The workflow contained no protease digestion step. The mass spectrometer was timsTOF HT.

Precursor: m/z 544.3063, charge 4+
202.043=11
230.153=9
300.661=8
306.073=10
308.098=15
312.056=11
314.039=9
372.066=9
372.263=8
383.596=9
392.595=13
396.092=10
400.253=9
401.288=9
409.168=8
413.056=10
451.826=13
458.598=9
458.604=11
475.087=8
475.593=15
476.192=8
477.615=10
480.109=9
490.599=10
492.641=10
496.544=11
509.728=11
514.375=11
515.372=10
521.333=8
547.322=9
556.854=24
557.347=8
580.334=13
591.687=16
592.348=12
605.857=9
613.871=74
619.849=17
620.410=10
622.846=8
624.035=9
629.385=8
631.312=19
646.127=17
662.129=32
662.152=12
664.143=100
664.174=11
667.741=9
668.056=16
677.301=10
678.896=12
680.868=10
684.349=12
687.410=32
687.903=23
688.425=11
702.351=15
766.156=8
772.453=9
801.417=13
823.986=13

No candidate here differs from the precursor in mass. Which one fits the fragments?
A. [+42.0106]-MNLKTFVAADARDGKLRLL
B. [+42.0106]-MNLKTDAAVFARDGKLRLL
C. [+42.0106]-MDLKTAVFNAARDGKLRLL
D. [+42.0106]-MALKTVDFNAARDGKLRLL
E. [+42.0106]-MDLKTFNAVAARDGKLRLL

C. In terms of matched b and y ions, the counts are 4 for A, 4 for B, 14 for C, 9 for D and 9 for E.

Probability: 0.99
Explained peaks: internal-KTAV = 400.25; y3 = 401.29; y12(3+) = 458.60; y4 = 514.38; y9(2+) = 521.33; y10(2+) = 556.85; y16(3+) = 591.69; y11(2+) = 613.87; y17(3+) = 629.39; b5 = 631.31; y12-NH3(2+) = 678.90; b12(2+) = 680.87; b6-H2O = 684.35; y12(2+) = 687.41; b6 = 702.35; y14(2+) = 772.45; b7 = 801.42